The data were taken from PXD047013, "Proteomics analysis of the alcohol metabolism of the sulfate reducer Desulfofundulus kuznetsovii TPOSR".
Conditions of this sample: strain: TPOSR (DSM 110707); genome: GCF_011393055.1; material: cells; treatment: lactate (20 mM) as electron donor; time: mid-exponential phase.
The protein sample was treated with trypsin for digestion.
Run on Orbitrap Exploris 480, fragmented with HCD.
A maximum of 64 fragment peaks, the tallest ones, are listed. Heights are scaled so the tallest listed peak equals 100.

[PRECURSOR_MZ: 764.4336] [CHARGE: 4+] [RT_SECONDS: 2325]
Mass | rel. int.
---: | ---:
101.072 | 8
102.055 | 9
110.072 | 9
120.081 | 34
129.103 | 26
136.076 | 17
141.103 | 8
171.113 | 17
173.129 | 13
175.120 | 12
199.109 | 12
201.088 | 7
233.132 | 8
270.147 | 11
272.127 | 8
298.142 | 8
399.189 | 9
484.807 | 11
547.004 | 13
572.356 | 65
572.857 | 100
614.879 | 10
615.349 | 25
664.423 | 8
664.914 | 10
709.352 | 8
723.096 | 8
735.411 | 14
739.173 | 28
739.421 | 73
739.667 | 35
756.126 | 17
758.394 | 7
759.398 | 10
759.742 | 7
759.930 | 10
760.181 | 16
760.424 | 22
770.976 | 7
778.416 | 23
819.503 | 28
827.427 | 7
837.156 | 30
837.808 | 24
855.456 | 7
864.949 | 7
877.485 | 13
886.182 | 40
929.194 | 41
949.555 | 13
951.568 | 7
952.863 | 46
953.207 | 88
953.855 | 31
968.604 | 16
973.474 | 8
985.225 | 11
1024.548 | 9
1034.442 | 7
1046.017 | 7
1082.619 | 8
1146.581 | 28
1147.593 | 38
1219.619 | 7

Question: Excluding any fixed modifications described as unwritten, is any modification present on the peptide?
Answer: No.

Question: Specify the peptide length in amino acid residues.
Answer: The peptide has 26 residues.

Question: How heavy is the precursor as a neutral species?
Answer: In daltons, 3053.705, from (m/z − 1.00728) × 4.

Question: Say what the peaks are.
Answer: imm(E) = 102.055 | imm(F) = 120.081 | imm(Y) = 136.076 | a2 = 171.113 | y1 = 175.120 | b2 = 199.109 | b3 = 270.147 | PAE internal = 298.142 | b4 = 399.189 | y8 2+ = 484.807 | y10 2+ = 614.879 | y11 2+ = 664.423 | b12 2+ = 709.352 | y18 3+ = 723.096 | y25 4+ = 739.173 | y25 4+ M+1 = 739.421 | y25 4+ M+2 = 739.667 | y19 3+ = 756.126 | p-H2O 4+ = 759.930 | p-NH3 4+ = 760.181 | y13 2+ = 770.976 | y14 2+ = 819.503 | y21 3+ = 837.156 | y22 3+ = 886.182 | y23 3+ = 929.194 | y16 2+ = 949.555 | y8-NH3 = 951.568 | y24 3+ = 952.863 | y8 = 968.604 | y25 3+ = 985.225

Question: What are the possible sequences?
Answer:
1) TPAEFNEVRLPYPNVVFIPLGKLRER	high